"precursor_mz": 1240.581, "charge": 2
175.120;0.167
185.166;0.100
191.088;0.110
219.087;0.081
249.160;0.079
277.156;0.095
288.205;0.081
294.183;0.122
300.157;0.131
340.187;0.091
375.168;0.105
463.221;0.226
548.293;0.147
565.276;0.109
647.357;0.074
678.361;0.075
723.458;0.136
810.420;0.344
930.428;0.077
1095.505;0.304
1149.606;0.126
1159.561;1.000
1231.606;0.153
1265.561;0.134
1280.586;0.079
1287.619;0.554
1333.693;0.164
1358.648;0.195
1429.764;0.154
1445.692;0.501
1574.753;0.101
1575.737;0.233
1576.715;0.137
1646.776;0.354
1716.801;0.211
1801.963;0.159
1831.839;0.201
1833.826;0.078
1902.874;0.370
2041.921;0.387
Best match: EPLVPYNASGTANAPMAEFAAAC[Carbamidomethyl]K
Certainty: 60%
Not ruled out: another sequence or form (40%)
Precursor neutral mass: 2479.147 Da
Explained peaks: 1095.505 [y10], 1280.586 [y12 +NA], 2041.921 [y20], 340.187 [b3 +EPL]

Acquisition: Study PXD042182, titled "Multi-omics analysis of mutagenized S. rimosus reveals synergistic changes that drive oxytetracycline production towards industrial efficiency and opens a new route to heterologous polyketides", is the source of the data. The origin of the sample is Streptomyces rimosus subsp. rimosus. Sample conditions: material: cells. Protease used: trypsin. Analysis was carried out on Q Exactive HF. Fragment m/z values are singly charged equivalents where a charge could be assigned, and as recorded otherwise.